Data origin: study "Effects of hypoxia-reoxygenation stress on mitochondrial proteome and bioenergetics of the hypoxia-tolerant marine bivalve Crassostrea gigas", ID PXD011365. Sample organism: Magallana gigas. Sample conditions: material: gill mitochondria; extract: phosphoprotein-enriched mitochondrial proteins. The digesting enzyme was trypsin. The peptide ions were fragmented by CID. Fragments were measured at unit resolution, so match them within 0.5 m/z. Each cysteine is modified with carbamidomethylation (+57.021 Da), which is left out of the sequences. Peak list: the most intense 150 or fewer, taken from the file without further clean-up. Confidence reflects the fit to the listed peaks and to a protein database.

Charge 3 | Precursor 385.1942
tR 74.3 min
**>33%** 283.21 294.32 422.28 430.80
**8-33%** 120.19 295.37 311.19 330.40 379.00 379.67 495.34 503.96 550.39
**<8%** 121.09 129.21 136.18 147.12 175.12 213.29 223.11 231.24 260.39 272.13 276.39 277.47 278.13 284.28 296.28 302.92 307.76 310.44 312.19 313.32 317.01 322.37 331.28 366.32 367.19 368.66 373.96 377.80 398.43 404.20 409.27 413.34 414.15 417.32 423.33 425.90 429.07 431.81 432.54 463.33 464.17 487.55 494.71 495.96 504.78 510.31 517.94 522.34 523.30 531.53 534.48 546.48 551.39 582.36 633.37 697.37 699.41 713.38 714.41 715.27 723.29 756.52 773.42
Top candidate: FYSPHIDFK, 99%
Mods: none
Calculated mass: 1152.5604 Da
Bonds covered: 6 of 8
Observed mass: 1152.561 Da
Ions assigned: 120.19 = imm. F; 129.21 = y1-18; 283.21 = a2; 294.32 = y2; 311.19 = b2; 317.01 = b5^2; 330.40 = y5^2; 379.00 = y6^2; 379.67 = precursor-18^3; 422.28 = y7^2; 430.80 = b7^2; 495.34 = b4; 503.96 = y8^2; 522.34 = y4